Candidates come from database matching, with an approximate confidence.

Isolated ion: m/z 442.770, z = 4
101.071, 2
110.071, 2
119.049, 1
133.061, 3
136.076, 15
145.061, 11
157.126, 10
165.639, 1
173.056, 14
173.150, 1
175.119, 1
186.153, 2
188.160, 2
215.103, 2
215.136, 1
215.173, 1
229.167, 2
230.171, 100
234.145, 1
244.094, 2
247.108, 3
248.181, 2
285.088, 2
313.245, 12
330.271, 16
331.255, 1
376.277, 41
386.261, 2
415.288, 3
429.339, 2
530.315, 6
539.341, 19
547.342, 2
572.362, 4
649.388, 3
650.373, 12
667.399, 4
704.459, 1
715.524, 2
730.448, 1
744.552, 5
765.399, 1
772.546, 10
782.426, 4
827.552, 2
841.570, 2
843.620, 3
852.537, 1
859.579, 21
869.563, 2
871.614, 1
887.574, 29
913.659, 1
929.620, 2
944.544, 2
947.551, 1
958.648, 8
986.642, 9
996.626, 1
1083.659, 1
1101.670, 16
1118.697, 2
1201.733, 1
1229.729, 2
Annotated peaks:
376.277,y1
539.341,y2
667.399,y3
782.426,y4
173.056,b2
530.315,b3
887.574,b4
986.642,b5
1101.670,b6
1229.729,b7
649.388,y3-H2O
650.373,y3-NH3
765.399,y4-NH3
869.563,b4-H2O
1083.659,b6-H2O
145.061,a2
859.579,a4
958.648,a5
1201.733,a7
215.103,int. VD
244.094,int. DQ
415.288,int. GK[TMT6plex]
572.362,int. K[TMT6plex]VD
715.524,int. K[TMT6plex]K[TMT6plex]
772.546,int. GK[TMT6plex]K[TMT6plex]
871.614,int. GK[TMT6plex]K[TMT6plex]V
929.620,int. K[TMT6plex]K[TMT6plex]VD
101.071,imm Q
136.076,imm Y
230.171,cleaved tag
ID: DGK[TMT6plex]K[TMT6plex]VDQYK[TMT6plex]
Match confidence: firm
Mods: a TMT 6/10/11-plex tag on K3, a TMT 6/10/11-plex tag on K4 and a TMT 6/10/11-plex tag on K9 | Formula: C71[13C]12H137N16[15N]3O22 | Calculated monoisotopic mass: 1767.0499 Da | Protein match: Thioredoxin domain-containing protein 5 (TXNDC5, Q8NBS9) | Position in protein: 270-278 | Species: Homo sapiens | Neutral mass: 1767.051 Da | Order not shown by the fragments: D1-G2

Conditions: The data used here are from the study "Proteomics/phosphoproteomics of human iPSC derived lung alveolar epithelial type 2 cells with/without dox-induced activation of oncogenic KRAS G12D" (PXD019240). The sample analysed here came from Homo sapiens. Sample conditions: strain: iPSC line with NKX2-1 GFP and SFTPC tdTomato reporters; material: iPSC-derived alveolar epithelial type 2 cells; genotype: doxycycline-inducible KRAS G12D in AAVS1; extract: whole proteome; tmt mix: doxycycline vs vehicle. Digestion was done with trypsin. Instrument = Q Exactive HF-X. Fragments with a clear isotope pattern were recalculated as singly charged ions.